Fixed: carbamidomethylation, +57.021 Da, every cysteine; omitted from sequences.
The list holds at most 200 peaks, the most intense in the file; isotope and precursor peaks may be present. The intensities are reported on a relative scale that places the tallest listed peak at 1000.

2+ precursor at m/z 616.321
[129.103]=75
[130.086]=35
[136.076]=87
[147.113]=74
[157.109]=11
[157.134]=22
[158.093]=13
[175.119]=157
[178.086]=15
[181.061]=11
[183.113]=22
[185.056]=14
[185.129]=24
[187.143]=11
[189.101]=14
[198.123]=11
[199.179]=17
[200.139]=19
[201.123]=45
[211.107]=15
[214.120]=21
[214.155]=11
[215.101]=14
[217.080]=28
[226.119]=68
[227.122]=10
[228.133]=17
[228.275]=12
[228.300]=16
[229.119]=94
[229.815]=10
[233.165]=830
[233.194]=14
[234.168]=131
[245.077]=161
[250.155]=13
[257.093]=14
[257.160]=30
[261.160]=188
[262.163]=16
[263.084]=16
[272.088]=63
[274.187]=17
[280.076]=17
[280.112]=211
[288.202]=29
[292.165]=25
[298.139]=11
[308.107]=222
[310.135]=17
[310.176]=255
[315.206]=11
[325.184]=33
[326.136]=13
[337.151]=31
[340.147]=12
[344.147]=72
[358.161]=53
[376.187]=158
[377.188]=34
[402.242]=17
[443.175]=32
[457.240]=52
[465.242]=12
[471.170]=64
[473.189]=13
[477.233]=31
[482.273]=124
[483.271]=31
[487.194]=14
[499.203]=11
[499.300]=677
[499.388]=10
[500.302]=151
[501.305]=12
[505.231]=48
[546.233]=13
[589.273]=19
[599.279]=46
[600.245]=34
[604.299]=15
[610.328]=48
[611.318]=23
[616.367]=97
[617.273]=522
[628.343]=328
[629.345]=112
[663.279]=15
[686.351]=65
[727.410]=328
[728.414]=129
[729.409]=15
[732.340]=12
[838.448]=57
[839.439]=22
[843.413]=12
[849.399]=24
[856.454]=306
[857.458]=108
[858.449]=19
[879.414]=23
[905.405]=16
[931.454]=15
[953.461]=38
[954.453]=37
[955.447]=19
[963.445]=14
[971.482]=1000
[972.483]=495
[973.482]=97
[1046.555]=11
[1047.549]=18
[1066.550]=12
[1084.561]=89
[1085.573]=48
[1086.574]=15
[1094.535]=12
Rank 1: FLDEVEPQVR (0.99)
PTMs: none
Backbone bonds with an ion: 9 of 9
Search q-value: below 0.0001
Neutral mass: 1230.627 Da
Fragment ions: 157.109 (y1-18), 158.093 (y1-17), 175.119 (y1), 198.123 (int. PQ-28), 200.139 (int. QV-28), 201.123 (int. LD-28), 226.119 (int. PQ), 227.122 (int. PQ isotope), 228.133 (int. QV), 229.119 (int. LD), 233.165 (a2), 234.168 (a2 isotope), 245.077 (int. DE), 257.160 (y2-17), 261.160 (b2), 262.163 (b2 isotope), 274.187 (y2), 326.136 (int. DEV-18), 344.147 (int. DEV), 358.161 (int. LDE), 376.187 (b3), 377.188 (b3 isotope), 402.242 (y3), 473.189 (int. DEVE), 477.233 (a4), 482.273 (y4-17), 483.271 (y4-17 isotope), 499.300 (y4), 500.302 (y4 isotope), 501.305 (y4 2nd isotope), 505.231 (b4), 604.299 (b5), 610.328 (y5-18), 611.318 (y5-17), 628.343 (y5), 629.345 (y5 isotope), 727.410 (y6), 728.414 (y6 isotope), 838.448 (y7-18), 856.454 (y7), 857.458 (y7 isotope), 953.461 (y8-18), 971.482 (y8), 972.483 (y8 isotope), 973.482 (y8 2nd isotope), 1066.550 (y9-18), 1084.561 (y9), 1085.573 (y9 isotope), 1086.574 (y9 2nd isotope)

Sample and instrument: Source organism: Bombyx mori. Sample details: material: whole animal; time: pupa, day 3 post-pupation; stage: pupa. Enzyme: trypsin. Mass spectrometer: Orbitrap Exploris 480. Fragmentation method: HCD.